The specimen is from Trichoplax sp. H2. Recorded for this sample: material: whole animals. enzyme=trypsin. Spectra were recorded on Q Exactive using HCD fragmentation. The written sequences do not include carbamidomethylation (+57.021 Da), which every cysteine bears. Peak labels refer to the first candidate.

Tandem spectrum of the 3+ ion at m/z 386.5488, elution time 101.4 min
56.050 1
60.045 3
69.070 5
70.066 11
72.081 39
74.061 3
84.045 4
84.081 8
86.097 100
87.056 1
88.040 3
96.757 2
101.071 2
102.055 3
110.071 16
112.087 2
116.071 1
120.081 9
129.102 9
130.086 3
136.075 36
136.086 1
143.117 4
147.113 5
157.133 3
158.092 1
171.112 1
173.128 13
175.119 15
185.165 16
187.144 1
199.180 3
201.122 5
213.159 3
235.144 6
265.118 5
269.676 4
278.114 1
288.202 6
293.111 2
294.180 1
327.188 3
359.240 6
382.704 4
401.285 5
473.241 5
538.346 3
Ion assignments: 72.081: V immonium, 84.045: E-H2O immonium, 86.097: L/I immonium, 88.040: D immonium, 102.055: E immonium, 110.071: H immonium, 112.087: R-NH3 immonium, 136.075: Y immonium, 158.092: y1-NH3, 175.119: y1, 185.165: a2, 213.159: b2, 265.118: internal-YE-CO, 269.676: y4^2+, 288.202: y2, 293.111: internal-YE, 327.188: y5^2+, 382.704: y6-H2O^2+, 401.285: y3, 473.241: y7^2+, 538.346: y4
Ranked matches:
1. IVYEDHIIR: 99%
PTMs: none | Molecular formula: C53H84N14O15 | Calculated monoisotopic mass: 1156.6241 Da | Mass error: +0.4 ppm | Cleavages seen: 6 of 8 | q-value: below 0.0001 | From protein: ABC transporter domain-containing protein (TRIADDRAFT_54985, B3RQH0) | Position in protein: 371-379 | Neutral mass: 1156.625 Da